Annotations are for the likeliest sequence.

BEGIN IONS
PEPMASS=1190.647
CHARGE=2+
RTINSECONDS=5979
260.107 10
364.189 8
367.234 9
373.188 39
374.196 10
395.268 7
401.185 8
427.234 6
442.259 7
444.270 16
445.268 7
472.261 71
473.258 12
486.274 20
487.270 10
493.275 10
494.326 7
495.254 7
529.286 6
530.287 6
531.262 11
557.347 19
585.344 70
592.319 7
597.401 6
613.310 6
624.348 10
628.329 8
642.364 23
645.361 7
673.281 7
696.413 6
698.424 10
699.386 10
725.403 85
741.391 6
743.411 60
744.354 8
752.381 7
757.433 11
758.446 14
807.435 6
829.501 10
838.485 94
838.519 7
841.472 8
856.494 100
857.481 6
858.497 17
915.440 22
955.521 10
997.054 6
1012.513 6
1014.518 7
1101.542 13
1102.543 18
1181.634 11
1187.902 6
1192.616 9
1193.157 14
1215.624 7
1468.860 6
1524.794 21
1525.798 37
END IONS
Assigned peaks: 752.381 = y6, 915.440 = y7 +Y, 1014.518 = y8 +V, 1101.542 = y9 +S, 1524.794 = y13, 260.107 = b2 +VC(cam), 373.188 = b3 +L, 472.261 = b4 +V, 585.344 = b5 +I, 642.364 = b6 +G, 743.411 = b7 +T, 856.494 = b8 +I, 624.348 = b6-H2O, 725.403 = b7-H2O, 838.485 = b8-H2O, 557.347 = a5, 1181.634 = p-H2O^2, 486.274 = int C(cam)LVI, 1102.543 = y9+i, 1525.798 = y13+i
ID: VC(cam)LVIGTIPNVLSVYEFLSEK
Confidence: confident, 98%
Modifications: carbamidomethylation on C2; Elemental formula: C110H178N24O32S; Matched intensity: 66%

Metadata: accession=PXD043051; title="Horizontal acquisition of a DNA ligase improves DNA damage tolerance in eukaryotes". Derived from Adineta vaga. Proteins were cut into peptides with trypsin. The data come from timsTOF Pro.